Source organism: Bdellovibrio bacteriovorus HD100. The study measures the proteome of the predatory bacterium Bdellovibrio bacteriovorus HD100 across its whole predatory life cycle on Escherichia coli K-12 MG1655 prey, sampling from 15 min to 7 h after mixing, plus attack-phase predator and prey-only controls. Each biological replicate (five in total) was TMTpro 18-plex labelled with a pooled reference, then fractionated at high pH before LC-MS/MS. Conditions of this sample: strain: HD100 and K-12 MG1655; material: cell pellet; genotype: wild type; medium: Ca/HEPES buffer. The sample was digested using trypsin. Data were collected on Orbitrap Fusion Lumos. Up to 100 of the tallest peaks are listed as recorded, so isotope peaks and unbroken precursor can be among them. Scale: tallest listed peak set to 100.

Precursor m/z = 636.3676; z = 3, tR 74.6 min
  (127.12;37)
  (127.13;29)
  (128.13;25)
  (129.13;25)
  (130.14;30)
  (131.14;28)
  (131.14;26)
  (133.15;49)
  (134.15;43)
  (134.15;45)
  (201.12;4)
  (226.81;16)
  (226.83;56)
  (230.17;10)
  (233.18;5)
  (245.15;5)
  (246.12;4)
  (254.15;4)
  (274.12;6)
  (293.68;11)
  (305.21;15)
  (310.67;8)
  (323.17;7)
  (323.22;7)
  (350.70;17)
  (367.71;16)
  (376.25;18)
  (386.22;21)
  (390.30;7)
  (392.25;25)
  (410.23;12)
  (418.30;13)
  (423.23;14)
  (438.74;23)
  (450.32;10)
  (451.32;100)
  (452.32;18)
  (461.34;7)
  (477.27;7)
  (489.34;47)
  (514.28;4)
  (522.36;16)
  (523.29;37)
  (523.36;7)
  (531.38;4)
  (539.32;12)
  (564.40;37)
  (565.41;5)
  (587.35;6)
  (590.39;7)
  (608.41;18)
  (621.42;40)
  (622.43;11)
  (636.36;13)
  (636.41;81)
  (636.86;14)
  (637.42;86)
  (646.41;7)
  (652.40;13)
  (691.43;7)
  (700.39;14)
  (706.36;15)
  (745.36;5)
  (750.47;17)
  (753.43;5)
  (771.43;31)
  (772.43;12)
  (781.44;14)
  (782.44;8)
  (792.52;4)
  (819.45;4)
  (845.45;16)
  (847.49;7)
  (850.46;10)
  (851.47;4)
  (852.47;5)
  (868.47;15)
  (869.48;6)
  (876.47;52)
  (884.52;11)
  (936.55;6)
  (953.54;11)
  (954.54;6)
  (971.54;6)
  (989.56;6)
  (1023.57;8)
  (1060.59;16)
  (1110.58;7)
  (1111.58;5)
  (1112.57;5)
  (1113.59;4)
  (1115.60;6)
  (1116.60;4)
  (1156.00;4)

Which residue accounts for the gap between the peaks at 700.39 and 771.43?
The peaks are 71.04 apart, matching alanine (A) with residue mass 71.04.

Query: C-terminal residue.
The residue is lysine (K).

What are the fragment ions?
mz,ion
451.32,y1 +K(tmtpro)
564.40,y2 +L
621.42,y3 +G
750.47,y4 +E
936.55,y5 +W
1023.57,y6 +S
392.25,b1 +(tmtpro)-S
700.39,b4 +PPN
771.43,b5 +A
884.52,b6 +I
971.54,b7 +S
953.54,b7-H2O
305.21,tag ion
127.12,reporter ion
127.13,reporter ion
128.13,reporter ion
129.13,reporter ion
130.14,reporter ion
131.14,reporter ion
131.14,reporter ion
133.15,reporter ion
134.15,reporter ion
134.15,reporter ion
452.32,y1 iso1
565.41,y2 iso1
622.43,y3 iso1
772.43,b5 iso1
954.54,b7-H2O iso1

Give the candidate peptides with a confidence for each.
(tmtpro)-SPPNAISWEGLK(tmtpro)
Confidence: 99%

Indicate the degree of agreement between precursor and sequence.
Theoretical m/z 636.3676; mass error 0.0 ppm.

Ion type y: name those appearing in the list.
y1, y2, y3, y4, y5 and y6.

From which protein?
KAP NTPase domain-containing protein (Bd0194, Q6MR98), residues 497 to 508.